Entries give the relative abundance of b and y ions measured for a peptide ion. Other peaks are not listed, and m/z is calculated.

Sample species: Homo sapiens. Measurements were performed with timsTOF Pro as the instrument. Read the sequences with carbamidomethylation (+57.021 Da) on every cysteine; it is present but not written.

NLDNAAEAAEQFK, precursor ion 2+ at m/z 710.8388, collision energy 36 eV
228.1343 638 b_2
343.1612 409 b_3
528.2413 867 b_5
693.3566 999 y_6
822.3992 975 y_7
870.3952 819 b_9
893.4363 806 y_8
964.4734 421 y_9
1078.5164 891 y_10
1193.5433 108 y_11

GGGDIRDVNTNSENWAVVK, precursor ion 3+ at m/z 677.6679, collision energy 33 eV
416.2867 446 y_4
493.2385 716 b_10^2
574.2908 999 y_10^2
593.7760 559 b_12^2
602.3661 540 y_5
671.3107 346 b_7
716.4090 258 y_6
770.3792 396 b_8
845.4516 390 y_7
884.4221 421 b_9
932.4836 327 y_8
985.4697 308 b_10
1046.5265 314 y_9
1186.5447 346 b_12

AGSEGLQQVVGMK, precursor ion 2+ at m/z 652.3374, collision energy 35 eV
278.1533 458 y_2
335.1747 71 y_3
434.2432 367 y_4
533.3116 329 y_5
643.3046 490 b_7
661.3702 226 y_6
771.3632 548 b_8
789.4287 122 y_7
870.4316 219 b_9
902.5128 548 y_8
959.5342 999 y_9
969.5000 438 b_10
1088.5769 322 y_10

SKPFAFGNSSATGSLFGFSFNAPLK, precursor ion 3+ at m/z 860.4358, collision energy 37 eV
313.1870 903 b_3
357.2496 999 y_3
428.2867 615 y_4
531.2925 455 b_5
542.3297 333 y_5
547.7669 621 b_11^2
564.2979 813 y_10^2
598.2908 506 b_12^2
664.3559 493 y_12^2
670.3175 704 b_14^2
678.3610 487 b_6
689.3981 602 y_6
726.8595 320 b_15^2
735.3824 397 b_7
776.4301 448 y_7
778.9090 647 y_15^2
828.9045 563 b_17^2
849.4254 775 b_8
865.9410 250 y_17^2
923.4985 916 y_8
936.4574 359 b_9
980.5200 480 y_9
1025.0074 596 y_20^2
1094.5265 487 b_11
1112.0289 615 b_22^2
1127.5884 429 y_10
1240.6725 525 y_11
1252.5957 615 b_13
1452.7118 333 b_15
1485.7737 237 y_14

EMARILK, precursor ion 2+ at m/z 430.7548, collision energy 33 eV
260.1969 133 y_2
261.0904 77 b_2
332.1275 115 b_3
373.2809 107 y_3
488.2286 999 b_4
600.4191 138 y_5
601.3126 158 b_5
714.3967 77 b_6

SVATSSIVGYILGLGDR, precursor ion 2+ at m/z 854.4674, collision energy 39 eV
258.1448 697 b_3
347.1674 999 y_3
359.1925 688 b_4
517.2729 437 y_5
533.2566 705 b_6
630.3569 479 y_6
646.3406 311 b_7
743.4410 470 y_7
745.4091 630 b_8
802.4305 109 b_9
906.5043 462 y_8
963.5258 479 y_9
965.4938 865 b_10
1062.5942 411 y_10
1078.5779 881 b_11
1175.6783 537 y_11
1361.7675 168 b_14

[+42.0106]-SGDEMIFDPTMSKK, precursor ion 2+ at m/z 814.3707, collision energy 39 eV
275.2078 652 y_2
302.0983 565 b_3
362.2398 232 y_3
431.1409 594 b_4
493.2803 492 y_4
562.1813 970 b_5
675.2654 999 b_6
691.3807 514 y_6
806.4077 666 y_7
822.3339 637 b_7
953.4761 239 y_8
1066.5602 398 y_9
1197.6006 558 y_10